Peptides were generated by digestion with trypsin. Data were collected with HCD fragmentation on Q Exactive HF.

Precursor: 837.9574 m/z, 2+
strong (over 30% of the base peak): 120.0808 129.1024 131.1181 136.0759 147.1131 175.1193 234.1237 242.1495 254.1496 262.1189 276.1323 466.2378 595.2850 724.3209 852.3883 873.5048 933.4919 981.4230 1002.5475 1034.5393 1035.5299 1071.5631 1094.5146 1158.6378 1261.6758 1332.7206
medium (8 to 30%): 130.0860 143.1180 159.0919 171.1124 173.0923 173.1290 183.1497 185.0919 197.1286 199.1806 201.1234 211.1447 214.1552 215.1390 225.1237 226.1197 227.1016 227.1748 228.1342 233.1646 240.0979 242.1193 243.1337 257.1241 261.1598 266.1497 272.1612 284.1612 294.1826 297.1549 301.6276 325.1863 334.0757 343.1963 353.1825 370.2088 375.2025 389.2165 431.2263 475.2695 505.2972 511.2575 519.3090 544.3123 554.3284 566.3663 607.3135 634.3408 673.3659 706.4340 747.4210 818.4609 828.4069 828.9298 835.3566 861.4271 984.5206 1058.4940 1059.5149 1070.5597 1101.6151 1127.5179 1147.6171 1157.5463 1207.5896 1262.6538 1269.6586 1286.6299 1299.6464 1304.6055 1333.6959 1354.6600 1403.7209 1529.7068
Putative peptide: unidentified